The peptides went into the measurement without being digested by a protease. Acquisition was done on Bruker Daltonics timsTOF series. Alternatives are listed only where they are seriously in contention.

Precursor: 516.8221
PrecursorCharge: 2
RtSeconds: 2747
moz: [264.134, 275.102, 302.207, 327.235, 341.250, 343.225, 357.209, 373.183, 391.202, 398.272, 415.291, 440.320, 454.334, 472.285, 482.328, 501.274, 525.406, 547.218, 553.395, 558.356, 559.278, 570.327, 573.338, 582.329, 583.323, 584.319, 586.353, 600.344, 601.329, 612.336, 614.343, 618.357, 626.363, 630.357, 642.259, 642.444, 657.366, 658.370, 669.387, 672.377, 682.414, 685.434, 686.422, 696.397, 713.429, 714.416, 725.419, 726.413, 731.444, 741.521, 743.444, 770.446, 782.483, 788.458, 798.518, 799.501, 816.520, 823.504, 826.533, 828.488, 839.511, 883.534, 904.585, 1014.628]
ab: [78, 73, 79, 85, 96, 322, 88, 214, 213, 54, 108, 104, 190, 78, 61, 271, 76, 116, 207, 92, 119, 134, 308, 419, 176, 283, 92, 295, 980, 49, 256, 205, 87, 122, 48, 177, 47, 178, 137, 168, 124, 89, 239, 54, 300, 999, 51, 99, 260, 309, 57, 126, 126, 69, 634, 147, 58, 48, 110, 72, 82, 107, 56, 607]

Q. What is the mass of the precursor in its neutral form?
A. With 1.00728 as the proton mass, (m/z − 1.00728) × 2 = 1031.630 Da.

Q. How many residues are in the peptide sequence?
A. It has 9 residues.

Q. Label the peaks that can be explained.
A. 302.207 y3 +LGL, 415.291 y4 +L, 741.521 y7 +VKV, 904.585 y8 +Y, 618.357 b5, 731.444 b6 +L, 275.102 b2-17, 373.183 b3-18, 600.344 b5-18, 601.329 b5-17, 713.429 b6-18, 714.416 b6-17, 883.534 b8-18, 264.134 a2, 327.235 int. VKV, 341.250 int. KVL, 440.320 int. VKVL, 454.334 int. KVLL

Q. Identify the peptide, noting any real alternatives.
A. QYVKVLLGL
Estimated confidence: 99%